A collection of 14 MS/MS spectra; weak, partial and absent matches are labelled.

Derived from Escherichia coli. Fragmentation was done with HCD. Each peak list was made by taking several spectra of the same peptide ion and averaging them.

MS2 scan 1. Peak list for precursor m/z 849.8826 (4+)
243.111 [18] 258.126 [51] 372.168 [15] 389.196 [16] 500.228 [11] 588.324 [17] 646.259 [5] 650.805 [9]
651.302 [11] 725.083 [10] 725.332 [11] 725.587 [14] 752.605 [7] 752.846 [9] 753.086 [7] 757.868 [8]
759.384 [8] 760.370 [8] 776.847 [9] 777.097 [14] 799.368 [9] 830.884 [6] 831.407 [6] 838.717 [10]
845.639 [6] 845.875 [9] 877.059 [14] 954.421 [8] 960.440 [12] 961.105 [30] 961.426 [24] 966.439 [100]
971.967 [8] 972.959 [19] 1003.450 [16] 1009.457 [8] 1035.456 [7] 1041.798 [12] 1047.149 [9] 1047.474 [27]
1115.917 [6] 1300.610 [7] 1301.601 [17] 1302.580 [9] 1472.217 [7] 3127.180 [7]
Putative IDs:
* AWNQPGNNGQDRDPWGSSKPGGNSEGN(deam)GNKGGR (moderate, 70%)
* AWNQPGNN(deam)GQDRDPWGSSKPGGNSEGNGNKGGR (very weak, 15%)
* anything else (very weak, 15%)
The fragments leave the site open.
Protein's organism: Escherichia coli
Peak identities for the first candidate:
588.324,y6
760.370,y8 +GN(deam)
1301.601,y14
651.302,y14^2
830.884,y18^2
877.059,y26^3
966.439,y29^3 +PGN
1047.149,y31^3 +NQ
258.126,b2 +AW
372.168,b3 +N
500.228,b4 +Q
845.639,prec-NH3^4
243.111,int NQ
845.875,prec-NH3^4+i
1047.474,y31^3+i

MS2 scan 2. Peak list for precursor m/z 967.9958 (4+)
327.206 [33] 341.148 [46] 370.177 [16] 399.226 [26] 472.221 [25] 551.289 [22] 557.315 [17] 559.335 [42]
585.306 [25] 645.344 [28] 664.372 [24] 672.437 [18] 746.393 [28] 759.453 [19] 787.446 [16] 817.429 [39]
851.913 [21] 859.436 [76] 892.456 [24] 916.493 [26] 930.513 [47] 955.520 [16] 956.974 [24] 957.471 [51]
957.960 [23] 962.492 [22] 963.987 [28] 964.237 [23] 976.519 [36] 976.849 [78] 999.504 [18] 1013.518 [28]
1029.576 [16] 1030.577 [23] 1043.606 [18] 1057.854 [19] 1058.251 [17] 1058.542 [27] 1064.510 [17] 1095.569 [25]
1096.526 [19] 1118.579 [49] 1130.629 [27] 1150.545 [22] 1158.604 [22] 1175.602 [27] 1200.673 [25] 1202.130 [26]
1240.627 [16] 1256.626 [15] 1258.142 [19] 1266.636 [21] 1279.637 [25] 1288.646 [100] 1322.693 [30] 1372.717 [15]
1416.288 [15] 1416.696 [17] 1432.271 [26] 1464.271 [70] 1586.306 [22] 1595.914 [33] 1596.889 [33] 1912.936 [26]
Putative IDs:
* DLIGWIDQPSVELSN(deam)ALM(ox)HHPDINLILATGGPGMVK (weak, 45%)
* DLIGWIDQPSVELSNALM(ox)HHPDIN(deam)LILATGGPGMVK (weak, 45%)
The fragments leave the site open.
Protein's organism: Escherichia coli
Peak identities for the first candidate:
645.344,y7
746.393,y8 +T
817.429,y9 +A
930.513,y10 +L
1043.606,y11 +I
1158.604,y22^2
1202.130,y23^2 +S
1372.717,y26^2 +VEL
976.849,y28^3 +PS
1586.306,y30^2 +DQ
1095.569,y31^3 +I
399.226,b4
585.306,b5 +W
557.315,a5
341.148,int DQP
472.221,int GWID

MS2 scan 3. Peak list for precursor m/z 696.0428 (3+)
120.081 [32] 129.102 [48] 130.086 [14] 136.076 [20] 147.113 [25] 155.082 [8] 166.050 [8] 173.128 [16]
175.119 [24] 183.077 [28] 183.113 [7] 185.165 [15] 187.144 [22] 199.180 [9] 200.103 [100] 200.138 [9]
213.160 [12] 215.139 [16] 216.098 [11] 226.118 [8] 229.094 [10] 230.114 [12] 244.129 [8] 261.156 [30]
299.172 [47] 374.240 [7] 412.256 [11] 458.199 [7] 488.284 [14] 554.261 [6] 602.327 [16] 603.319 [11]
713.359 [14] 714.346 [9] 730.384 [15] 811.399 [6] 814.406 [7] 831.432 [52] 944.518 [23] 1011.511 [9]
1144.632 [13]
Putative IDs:
* AQVINTN(deam)SLSLITQNNINK (weak, 50%)
* AQVIN(deam)TNSLSLITQNNINK (weak, 45%)
The fragments leave the site open.
Protein's organism: Escherichia coli
Peak identities for the first candidate:
147.113,y1 +K
261.156,y2 +N
374.240,y3 +I
488.284,y4 +N
602.327,y5 +N
730.384,y6 +Q
831.432,y7 +T
944.518,y8 +I
1144.632,y10 +SL
200.103,b2 +AQ
299.172,b3 +V
412.256,b4 +I
129.102,y1-H2O
130.086,y1-NH3
244.129,y2-NH3
713.359,y6-NH3
814.406,y7-NH3
183.077,b2-NH3
811.399,b8-H2O
1011.511,b10-H2O
185.165,int VI-CO
187.144,int IT-CO
213.160,int VI
215.139,int IT
216.098,int NT
229.094,int NN
230.114,int TQ
458.199,int TQNN

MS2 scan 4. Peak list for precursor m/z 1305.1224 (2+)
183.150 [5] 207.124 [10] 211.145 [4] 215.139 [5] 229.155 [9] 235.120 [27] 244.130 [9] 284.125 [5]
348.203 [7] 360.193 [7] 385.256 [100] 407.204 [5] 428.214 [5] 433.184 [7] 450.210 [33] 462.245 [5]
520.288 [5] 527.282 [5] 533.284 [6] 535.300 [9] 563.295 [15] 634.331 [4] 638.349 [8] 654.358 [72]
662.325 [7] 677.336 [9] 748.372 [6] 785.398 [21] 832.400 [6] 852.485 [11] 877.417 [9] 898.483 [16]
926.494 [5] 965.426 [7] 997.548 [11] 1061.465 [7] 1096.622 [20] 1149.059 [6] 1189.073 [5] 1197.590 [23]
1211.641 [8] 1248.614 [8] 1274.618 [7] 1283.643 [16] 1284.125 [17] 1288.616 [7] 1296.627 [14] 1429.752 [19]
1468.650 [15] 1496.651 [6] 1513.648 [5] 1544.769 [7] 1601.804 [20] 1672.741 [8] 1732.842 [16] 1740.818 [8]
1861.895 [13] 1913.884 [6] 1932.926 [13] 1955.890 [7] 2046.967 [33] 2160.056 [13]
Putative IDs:
* (ac)-ATPHIN(deam)AEMGDFADVVLMPGDPLR (very strong, 99%)
Formula: C114H177N29O37S2
Bonds covered: 14 of 23
Protein's organism: Escherichia coli
Peak identities:
385.256,y3 +PLR
654.358,y6 +PGD
785.398,y7 +M
898.483,y8 +L
997.548,y9 +V
1096.622,y10 +V
1211.641,y11 +D
1429.752,y13 +FA
1544.769,y14 +D
1601.804,y15 +G
1732.842,y16 +M
1861.895,y17 +E
1932.926,y18 +A
1248.614,y23^2
748.372,b7
877.417,b8 +E
1955.890,b18
1189.073,y22-H2O^2
183.150,int PL-CO
207.124,int PH-CO
211.145,int PL
235.120,int PH
348.203,int PHI

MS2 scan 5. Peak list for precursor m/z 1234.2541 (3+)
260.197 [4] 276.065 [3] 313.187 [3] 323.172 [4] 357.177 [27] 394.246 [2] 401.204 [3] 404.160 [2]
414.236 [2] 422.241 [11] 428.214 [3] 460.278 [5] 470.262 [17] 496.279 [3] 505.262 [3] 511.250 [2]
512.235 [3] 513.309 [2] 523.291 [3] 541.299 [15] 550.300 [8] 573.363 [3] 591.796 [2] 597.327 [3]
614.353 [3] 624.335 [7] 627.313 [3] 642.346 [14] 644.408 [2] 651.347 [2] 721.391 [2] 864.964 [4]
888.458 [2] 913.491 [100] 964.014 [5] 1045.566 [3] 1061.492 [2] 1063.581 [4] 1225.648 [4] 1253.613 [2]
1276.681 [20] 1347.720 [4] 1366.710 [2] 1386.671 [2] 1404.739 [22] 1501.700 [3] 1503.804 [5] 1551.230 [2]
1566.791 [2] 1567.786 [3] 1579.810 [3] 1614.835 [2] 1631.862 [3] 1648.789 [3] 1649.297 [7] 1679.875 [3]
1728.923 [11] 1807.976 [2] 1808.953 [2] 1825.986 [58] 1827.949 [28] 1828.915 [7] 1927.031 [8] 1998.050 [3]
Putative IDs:
* C(cam)DKPVVMVGAMRPSTSMSADGPFN(deam)LYNAVVTAADK (weak, 50%)
* C(cam)DKPVVMVGAMRPSTSMSADGPFNLYN(deam)AVVTAADK (very weak, 10%)
* anything else (weak, 40%)
The fragments leave the site open.
Peak identities for the first candidate:
505.262,y5
888.458,y9
1386.671,y27^2
1501.700,y29^2 +MV
1551.230,y30^2 +V
276.065,b2 +C(cam)D
404.160,b3 +K
1649.297,b31^2

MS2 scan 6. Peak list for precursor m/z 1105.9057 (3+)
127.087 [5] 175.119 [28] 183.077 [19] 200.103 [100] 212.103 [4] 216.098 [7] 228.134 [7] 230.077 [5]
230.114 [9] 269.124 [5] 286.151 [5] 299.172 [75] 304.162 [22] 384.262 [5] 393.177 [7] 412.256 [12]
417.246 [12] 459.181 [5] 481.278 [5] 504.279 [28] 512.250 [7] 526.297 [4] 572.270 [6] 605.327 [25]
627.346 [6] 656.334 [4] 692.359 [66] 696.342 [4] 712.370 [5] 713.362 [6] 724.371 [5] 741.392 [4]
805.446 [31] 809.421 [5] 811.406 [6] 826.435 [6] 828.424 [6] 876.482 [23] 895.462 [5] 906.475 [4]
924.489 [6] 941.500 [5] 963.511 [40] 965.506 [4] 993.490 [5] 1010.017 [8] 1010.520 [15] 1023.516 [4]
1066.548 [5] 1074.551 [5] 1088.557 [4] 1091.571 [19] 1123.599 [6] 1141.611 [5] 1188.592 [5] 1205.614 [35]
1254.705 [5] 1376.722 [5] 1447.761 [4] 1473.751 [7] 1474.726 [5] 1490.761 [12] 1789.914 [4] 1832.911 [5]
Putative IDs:
* AQVINTN(deam)SLSLITQN(deam)NINK(ac)NQSALSTSIER (very strong, 99%)
Formula: C138H235N41O53
Bonds covered: 16 of 29
Peak identities:
175.119,y1 +R
304.162,y2 +E
417.246,y3 +I
504.279,y4 +S
605.327,y5 +T
692.359,y6 +S
805.446,y7 +L
876.482,y8 +A
963.511,y9 +S
1091.571,y10 +Q
1205.614,y11 +N
200.103,b2 +AQ
299.172,b3 +V
412.256,b4 +I
526.297,b5 +N
627.346,b6 +T
286.151,y2-H2O
1074.551,y10-NH3
1188.592,y11-NH3
183.077,b2-NH3
724.371,b7-H2O
384.262,a4
212.103,int TQ-H2O
216.098,int NT
228.134,int QV
230.077,int N(deam)N
230.114,int TQ
459.181,int TQN(deam)N

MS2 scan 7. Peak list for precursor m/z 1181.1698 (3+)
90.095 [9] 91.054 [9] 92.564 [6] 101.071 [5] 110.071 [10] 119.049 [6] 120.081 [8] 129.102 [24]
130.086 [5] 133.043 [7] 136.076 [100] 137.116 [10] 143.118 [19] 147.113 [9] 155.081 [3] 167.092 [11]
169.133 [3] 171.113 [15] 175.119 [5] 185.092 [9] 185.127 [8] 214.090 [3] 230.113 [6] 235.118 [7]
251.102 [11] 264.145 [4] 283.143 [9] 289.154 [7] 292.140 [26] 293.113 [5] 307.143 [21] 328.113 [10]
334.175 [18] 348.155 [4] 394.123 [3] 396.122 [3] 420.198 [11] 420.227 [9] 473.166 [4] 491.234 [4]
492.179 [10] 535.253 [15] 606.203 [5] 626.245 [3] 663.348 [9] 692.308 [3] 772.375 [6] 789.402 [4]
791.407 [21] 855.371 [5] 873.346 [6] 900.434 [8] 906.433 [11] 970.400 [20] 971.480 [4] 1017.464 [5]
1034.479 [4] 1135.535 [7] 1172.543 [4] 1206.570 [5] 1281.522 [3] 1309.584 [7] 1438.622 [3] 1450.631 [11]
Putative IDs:
* AVYFPHQASNYDPDYDYEC(cam)ATQDGAKDLC(cam)K (strong, 90%)
Formula: C154H217N39O54S2
Bonds covered: 11 of 29
Protein's organism: Escherichia coli
Peak identities:
147.113,y1 +K
307.143,y2 +C(cam)
420.227,y3 +L
535.253,y4 +D
663.348,y5 +K
791.407,y7 +GA
906.433,y8 +D
1135.535,y10 +TQ
1206.570,y11 +A
171.113,b2 +AV
334.175,b3 +Y
129.102,y1-H2O
130.086,y1-NH3
1017.464,y9-NH3
143.118,a2
230.113,int TQ
235.118,int PH
293.113,int YE
328.113,int DPD
394.123,int DYD
101.071,immonium Q
110.071,immonium H
120.081,immonium F
133.043,immonium C(cam)
136.076,immonium Y

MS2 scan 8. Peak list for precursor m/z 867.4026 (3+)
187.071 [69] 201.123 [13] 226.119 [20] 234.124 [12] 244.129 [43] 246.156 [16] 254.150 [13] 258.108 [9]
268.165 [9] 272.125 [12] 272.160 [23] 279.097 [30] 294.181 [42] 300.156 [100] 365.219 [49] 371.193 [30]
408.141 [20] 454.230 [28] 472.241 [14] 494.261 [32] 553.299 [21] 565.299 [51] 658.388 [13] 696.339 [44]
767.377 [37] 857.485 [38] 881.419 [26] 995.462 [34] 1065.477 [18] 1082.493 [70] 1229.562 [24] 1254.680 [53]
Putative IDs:
* DAIATVNKQEDAN(deam)FSNNAMAEAFK (weak, 50%)
* DAIATVN(deam)KQEDANFSNNAMAEAFK (weak, 50%)
The fragments leave the site open.
Protein's organism: Escherichia coli
Peak identities for the first candidate:
294.181,y2 +FK
365.219,y3 +A
494.261,y4 +E
565.299,y5 +A
696.339,y6 +M
767.377,y7 +A
881.419,y8 +N
995.462,y9 +N
1082.493,y10 +S
1229.562,y11 +F
187.071,b2 +DA
300.156,b3 +I
371.193,b4 +A
472.241,b5 +T
1065.477,y10-NH3
454.230,b5-H2O
553.299,b6-H2O
272.160,a3
201.123,int TV
258.108,int QE
272.125,int AEA

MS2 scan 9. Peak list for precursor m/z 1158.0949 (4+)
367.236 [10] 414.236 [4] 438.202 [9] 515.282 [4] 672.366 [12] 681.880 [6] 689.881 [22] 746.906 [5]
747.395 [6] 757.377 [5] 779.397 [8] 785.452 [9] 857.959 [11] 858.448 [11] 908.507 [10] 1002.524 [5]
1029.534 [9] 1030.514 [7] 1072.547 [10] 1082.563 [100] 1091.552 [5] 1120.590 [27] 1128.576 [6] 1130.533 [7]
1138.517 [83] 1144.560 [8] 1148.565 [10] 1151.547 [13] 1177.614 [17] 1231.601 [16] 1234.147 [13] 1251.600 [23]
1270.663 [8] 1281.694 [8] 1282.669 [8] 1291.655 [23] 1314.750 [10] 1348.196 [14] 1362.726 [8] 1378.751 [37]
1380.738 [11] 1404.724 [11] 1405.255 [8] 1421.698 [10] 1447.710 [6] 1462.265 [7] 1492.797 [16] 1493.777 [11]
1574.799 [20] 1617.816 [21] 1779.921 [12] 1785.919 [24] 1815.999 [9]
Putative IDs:
* DGKLTVEDLTGGNFTITN(deam)GGVFGSLMSTPIINPPQSAILGM(ox)HAIK (strong, 85%)
* anything else (very weak, 15%)
Formula: C204H330N52O66S2
Bonds covered: 13 of 44
Protein's organism: Escherichia coli
Peak identities:
672.366,y6
785.452,y7 +L
1281.694,y12
1378.751,y13 +P
689.881,y13^2
1492.797,y14 +N
746.906,y14^2
1815.999,y17 +PII
908.507,y17^2
1002.524,y19^2 +ST
1348.196,y26^2
1148.565,y33^3
414.236,b4
515.282,b5 +T
1072.547,b10
1447.710,b14
1314.750,y13-CH4SO
1617.816,b32-NH3^2
1493.777,y14+i

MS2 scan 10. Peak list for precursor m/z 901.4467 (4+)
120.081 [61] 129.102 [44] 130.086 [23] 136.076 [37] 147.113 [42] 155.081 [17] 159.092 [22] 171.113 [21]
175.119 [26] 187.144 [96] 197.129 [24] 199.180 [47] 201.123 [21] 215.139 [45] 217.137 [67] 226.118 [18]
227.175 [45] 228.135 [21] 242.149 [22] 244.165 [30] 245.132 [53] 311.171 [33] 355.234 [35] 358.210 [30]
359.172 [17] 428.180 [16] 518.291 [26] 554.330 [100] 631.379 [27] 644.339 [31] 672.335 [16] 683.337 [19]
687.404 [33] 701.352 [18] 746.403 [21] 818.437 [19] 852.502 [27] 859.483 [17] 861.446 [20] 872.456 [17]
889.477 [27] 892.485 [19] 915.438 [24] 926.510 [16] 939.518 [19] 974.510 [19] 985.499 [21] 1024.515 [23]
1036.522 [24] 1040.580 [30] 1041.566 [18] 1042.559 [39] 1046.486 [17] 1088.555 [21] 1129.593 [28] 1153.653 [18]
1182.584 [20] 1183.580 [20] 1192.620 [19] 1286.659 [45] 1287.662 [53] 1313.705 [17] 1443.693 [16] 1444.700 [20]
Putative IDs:
* DKMDAWLSGPNANKIEVVIANNDAM(ox)AMGAVEALK (weak, 50%)
* DKM(ox)DAWLSGPNANKIEVVIANNDAMAMGAVEALK (very weak, 5%)
* anything else (weak, 45%)
The fragments leave the site open.
Peak identities for the first candidate:
147.113,y1 +K
687.404,y7
818.437,y8 +M
889.477,y9 +A
1036.522,y10 +M(ox)
1041.566,b19^2
129.102,y1-H2O
130.086,y1-NH3
872.456,y9-NH3
226.118,b2-H2O
1182.584,b22-NH3^2
159.092,immonium W

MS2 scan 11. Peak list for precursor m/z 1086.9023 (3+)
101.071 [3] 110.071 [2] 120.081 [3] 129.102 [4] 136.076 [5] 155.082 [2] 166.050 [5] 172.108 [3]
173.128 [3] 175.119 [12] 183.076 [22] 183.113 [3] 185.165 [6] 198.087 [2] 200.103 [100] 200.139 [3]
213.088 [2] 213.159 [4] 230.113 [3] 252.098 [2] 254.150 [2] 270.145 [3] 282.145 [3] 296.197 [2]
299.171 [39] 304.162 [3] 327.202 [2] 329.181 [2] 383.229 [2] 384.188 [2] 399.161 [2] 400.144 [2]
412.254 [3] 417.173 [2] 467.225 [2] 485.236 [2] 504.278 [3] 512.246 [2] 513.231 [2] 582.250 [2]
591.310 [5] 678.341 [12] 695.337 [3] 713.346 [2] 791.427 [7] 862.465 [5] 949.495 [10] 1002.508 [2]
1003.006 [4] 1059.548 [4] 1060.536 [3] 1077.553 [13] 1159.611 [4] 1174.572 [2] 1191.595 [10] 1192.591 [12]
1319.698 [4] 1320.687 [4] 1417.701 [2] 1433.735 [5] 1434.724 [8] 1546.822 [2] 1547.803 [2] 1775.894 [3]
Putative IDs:
* AQVINTNSLSLITQNNIN(deam)KNQSALSSSIER (weak, 40%)
* AQVINTNSLSLITQNNINKN(deam)QSALSSSIER (very weak, 30%)
* AQVINTNSLSLITQN(deam)NINKNQSALSSSIER (very weak, 15%)
* AQVINTNSLSLITQNN(deam)INKNQSALSSSIER (very weak, 10%)
The fragments leave the site open.
Protein's organism: Escherichia coli
Peak identities for the first candidate:
175.119,y1 +R
304.162,y2 +E
504.278,y4 +SI
591.310,y5 +S
678.341,y6 +S
791.427,y7 +L
862.465,y8 +A
949.495,y9 +S
1077.553,y10 +Q
1191.595,y11 +N
1319.698,y12 +K
1434.724,y13 +N(deam)
1547.803,y14 +I
1775.894,y16 +NN
1003.006,y18^2 +TQ
1059.548,y19^2 +I
1159.611,y21^2 +SL
200.103,b2 +AQ
299.171,b3 +V
412.254,b4 +I
1060.536,y10-NH3
1174.572,y11-NH3
1417.701,y13-NH3
183.076,b2-NH3
282.145,b3-NH3
172.108,a2
185.165,int VI-CO
213.159,int VI
230.113,int TQ
327.202,int VIN
329.181,int INT
417.173,int NTNS
101.071,immonium Q
1192.591,y11+i
1320.687,y12+i

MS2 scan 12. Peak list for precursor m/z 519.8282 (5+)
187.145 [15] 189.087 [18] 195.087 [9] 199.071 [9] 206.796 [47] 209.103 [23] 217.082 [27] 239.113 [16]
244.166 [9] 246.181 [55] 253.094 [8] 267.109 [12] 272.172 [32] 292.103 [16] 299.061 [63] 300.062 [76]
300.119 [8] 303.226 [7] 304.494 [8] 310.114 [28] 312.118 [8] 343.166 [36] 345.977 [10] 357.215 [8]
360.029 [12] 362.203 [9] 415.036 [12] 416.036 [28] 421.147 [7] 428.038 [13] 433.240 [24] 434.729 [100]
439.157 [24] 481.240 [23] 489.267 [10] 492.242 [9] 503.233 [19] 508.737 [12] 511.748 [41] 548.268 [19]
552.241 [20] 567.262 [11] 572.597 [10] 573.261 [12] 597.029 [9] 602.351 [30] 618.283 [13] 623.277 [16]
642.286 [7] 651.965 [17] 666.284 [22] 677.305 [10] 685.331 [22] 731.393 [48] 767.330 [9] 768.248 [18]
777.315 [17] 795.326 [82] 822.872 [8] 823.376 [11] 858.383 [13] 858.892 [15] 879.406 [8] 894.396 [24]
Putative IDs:
* (ac)-ATDTLTH(ph)ATAHAHEHGHHDAGGTK (strong, 90%)
Formula: C104H156N37O40P
Bonds covered: 8 of 23
Protein's organism: Escherichia coli
Peak identities:
362.203,y4
433.240,y5 +A
548.268,y6 +D
685.331,y7 +H
343.166,y7^2
879.406,y9 +GH
508.737,y10^2 +H
573.261,y11^2 +E
677.305,y13^2 +AH
822.872,y16-H2O^2
858.383,y17-H2O^2
312.118,b3-H2O
823.376,y16-H2O^2+i
858.892,y17-H2O^2+i

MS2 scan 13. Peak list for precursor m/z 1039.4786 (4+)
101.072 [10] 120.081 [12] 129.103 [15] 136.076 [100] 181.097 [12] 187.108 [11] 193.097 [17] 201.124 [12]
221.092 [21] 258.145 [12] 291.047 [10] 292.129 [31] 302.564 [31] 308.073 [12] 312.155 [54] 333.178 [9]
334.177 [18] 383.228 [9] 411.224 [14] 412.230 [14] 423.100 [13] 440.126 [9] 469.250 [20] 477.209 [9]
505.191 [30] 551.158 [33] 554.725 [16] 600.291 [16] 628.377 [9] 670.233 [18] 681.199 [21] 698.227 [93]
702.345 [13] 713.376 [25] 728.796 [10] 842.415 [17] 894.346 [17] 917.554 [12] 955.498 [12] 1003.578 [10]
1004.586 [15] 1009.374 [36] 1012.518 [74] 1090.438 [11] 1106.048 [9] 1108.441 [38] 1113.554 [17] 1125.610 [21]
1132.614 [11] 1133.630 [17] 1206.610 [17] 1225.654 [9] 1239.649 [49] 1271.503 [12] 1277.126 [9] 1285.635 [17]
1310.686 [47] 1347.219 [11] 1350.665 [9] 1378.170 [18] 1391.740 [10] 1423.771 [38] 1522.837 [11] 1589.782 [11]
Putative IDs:
* C(cam)M(ox)DQFPVDVYQGGAGTSVN(deam)MNTNEVLANIGLELMGHQK (very weak, 25%)
* C(cam)M(ox)DQFPVDVYQGGAGTSVNMN(deam)TNEVLANIGLELMGHQK (very weak, 25%)
* C(cam)M(ox)DQFPVDVYQGGAGTSVNMNTN(deam)EVLANIGLELMGHQK (very weak, 20%)
* C(cam)M(ox)DQFPVDVYQ(deam)GGAGTSVNMNTNEVLANIGLELMGHQK (very weak, 20%)
The fragments leave the site open.
Protein's organism: Escherichia coli
Peak identities for the first candidate:
412.230,y3 +HQK
469.250,y4 +G
600.291,y5 +M
713.376,y6 +L
842.415,y7 +E
955.498,y8 +L
1012.518,y9 +G
1125.610,y10 +I
1239.649,y11 +N
1310.686,y12 +A
1423.771,y13 +L
1522.837,y14 +V
308.073,b2 +C(cam)M(ox)
423.100,b3 +D
551.158,b4 +Q
698.227,b5 +F
894.346,b7 +PV
1009.374,b8 +D
1108.441,b9 +V
1271.503,b10 +Y
129.103,y1-H2O
258.145,y2-NH3
1277.126,y24-H2O^2
681.199,b5-NH3
1090.438,b9-H2O
670.233,a5
187.108,int SV
292.129,int YQ
312.155,int PVD
411.224,int PVDV
702.345,int PVDVYQ
101.072,immonium Q
120.081,immonium F
136.076,immonium Y

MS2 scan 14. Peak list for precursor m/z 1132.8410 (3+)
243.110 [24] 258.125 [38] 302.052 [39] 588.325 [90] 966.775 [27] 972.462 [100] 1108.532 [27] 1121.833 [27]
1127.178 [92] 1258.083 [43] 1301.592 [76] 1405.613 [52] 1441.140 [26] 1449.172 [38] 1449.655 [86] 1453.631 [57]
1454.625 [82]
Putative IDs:
* AWNQPGNNGQDRDPWGSSKPGGNSEGN(deam)GNKGGR (weak, 60%)
* anything else (weak, 40%)
Peak identities:
588.325,y6
1301.592,y14
972.462,y20^2
1258.083,y25^2
1449.172,y29^2
258.125,b2 +AW
1453.631,b13
1127.178,prec-NH3^3
243.110,int NQ
1449.655,y29^2+i
1454.625,b13+i